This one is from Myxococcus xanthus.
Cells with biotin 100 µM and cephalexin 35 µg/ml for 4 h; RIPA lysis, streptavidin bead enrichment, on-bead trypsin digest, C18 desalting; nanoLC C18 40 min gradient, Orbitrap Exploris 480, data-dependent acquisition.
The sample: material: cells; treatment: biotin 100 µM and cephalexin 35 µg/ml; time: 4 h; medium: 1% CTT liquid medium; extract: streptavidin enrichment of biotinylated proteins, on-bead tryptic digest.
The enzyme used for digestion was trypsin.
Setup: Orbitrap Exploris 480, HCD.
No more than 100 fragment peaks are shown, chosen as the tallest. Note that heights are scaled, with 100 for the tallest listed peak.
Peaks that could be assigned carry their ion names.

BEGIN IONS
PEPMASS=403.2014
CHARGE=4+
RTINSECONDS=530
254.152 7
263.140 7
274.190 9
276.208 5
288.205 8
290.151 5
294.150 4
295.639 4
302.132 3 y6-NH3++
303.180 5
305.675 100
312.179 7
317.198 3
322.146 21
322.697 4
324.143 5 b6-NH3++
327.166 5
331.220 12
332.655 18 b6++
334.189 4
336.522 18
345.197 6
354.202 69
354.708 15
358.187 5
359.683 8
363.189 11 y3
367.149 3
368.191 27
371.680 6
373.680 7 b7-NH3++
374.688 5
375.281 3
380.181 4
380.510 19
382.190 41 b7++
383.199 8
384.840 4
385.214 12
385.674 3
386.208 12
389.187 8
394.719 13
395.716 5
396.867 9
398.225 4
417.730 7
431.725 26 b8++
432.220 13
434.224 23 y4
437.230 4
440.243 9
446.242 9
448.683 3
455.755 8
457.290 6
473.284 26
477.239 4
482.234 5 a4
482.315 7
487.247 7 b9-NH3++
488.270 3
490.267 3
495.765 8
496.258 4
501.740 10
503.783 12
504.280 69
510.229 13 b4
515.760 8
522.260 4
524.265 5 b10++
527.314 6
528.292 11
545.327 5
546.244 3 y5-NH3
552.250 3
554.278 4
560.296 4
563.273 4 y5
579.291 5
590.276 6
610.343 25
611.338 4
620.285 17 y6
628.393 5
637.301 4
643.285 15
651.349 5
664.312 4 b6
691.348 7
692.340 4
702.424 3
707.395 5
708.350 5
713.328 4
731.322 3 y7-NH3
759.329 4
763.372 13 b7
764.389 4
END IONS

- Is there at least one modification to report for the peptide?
  The answer is no.

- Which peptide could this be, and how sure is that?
  KDEHPGVVQGEADTK
P(correct): 99%

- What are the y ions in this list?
  y3, y4, y5 and y6.